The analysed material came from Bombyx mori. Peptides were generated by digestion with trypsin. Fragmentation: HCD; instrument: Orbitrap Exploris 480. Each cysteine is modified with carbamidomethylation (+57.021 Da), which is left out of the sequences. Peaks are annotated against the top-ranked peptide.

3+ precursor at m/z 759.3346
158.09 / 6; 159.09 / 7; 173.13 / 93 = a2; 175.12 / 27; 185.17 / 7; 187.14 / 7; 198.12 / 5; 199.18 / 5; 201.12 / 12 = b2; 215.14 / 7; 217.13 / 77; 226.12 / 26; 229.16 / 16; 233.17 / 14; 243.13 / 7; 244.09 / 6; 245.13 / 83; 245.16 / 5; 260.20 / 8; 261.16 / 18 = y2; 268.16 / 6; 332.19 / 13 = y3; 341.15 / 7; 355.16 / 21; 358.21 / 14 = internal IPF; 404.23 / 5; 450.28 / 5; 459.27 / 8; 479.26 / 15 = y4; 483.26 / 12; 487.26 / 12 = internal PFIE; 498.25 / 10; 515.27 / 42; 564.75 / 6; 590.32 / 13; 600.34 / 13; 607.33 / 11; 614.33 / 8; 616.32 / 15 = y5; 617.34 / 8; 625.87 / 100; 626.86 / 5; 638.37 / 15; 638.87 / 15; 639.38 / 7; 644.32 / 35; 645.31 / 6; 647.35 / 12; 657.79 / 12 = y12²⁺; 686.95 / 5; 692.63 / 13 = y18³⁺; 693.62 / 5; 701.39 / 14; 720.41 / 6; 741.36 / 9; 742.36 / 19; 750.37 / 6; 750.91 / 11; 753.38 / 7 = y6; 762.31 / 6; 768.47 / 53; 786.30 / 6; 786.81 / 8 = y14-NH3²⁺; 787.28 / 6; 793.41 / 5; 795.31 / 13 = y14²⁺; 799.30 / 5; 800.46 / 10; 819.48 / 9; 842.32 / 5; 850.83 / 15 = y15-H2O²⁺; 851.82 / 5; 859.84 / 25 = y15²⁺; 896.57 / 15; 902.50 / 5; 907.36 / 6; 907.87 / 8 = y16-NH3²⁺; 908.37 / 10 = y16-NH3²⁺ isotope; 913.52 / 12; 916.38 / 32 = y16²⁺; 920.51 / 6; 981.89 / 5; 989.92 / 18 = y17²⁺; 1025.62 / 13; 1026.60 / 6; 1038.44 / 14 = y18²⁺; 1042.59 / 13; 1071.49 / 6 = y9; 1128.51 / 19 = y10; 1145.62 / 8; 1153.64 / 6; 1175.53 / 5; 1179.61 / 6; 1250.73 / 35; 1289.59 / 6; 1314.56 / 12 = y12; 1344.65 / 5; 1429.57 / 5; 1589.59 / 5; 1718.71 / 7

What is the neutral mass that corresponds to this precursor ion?
The value is 2274.982 Da, the product of (m/z − 1.00728) and 3.

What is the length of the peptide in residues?
Its length is 20 residues.

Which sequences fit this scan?
- SIPFIECN(+0.98)GEGGTCHHFANK [99%]